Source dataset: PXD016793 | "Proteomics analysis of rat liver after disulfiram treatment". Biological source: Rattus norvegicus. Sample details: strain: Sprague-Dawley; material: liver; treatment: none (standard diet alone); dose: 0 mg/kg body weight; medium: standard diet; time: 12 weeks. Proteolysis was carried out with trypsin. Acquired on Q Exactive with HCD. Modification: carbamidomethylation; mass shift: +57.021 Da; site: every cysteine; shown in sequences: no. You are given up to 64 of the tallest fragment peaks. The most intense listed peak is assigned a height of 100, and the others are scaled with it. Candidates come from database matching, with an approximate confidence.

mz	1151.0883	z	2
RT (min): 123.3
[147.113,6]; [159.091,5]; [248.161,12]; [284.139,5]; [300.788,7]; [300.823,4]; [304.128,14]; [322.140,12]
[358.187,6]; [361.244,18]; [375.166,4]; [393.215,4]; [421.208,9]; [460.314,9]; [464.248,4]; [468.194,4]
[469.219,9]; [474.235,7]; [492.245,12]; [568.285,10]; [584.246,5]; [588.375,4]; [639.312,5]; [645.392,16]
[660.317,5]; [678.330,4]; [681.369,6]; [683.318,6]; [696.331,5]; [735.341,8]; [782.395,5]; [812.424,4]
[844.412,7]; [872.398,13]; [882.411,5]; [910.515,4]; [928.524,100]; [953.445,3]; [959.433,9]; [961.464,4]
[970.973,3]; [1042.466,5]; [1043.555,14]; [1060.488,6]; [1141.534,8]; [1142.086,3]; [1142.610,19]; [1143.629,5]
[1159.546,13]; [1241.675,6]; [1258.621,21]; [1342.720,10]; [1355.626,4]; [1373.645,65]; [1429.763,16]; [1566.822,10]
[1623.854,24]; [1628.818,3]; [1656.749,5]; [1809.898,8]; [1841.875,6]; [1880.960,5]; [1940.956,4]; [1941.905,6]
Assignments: 147.113 [y_1], 248.161 [y_2], 361.244 [y_3], 460.314 [y_4], 588.375 [y_5], 645.392 [y_6], 928.524 [y_8], 1043.555 [y_9], 1142.610 [y_10], 1241.675 [y_11], 1342.720 [y_12], 1429.763 [y_13], 1566.822 [y_14], 1623.854 [y_15], 812.424 [y_15^2], 1809.898 [y_16], 1880.960 [y_17], 322.140 [b_3], 421.208 [b_4], 492.245 [b_5], 678.330 [b_6], 735.341 [b_7], 872.398 [b_8], 959.433 [b_9], 1060.488 [b_10], 1159.546 [b_11], 1258.621 [b_12], 1373.645 [b_13], 1656.749 [b_15], 1841.875 [b_17], 1940.956 [b_18], 970.973 [b_18^2], 910.515 [y_8-18], 304.128 [b_3-18], 474.235 [b_5-18], 660.317 [b_6-18], 1042.466 [b_10-18], 1141.534 [b_11-18], 1355.626 [b_13-18], 393.215 [a_4], 464.248 [a_5], 844.412 [a_8], 1142.086 [prec-18^2], 284.139 [PW internal], 469.219 [PWGQ internal], 568.285 [PWGQV internal], 681.369 [PWGQVL internal], 159.091 [imm(W)]
ID: ASYVAWGHSTVVDPWGQVLTK
Posterior probability: 99%
Modified residues: none
Molecular formula: C107H157N27O30
Cleavages seen: 17 of 20
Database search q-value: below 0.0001
Protein: Omega-amidase NIT2 (Nit2, Q497B0)
Neutral mass: 2300.162 Da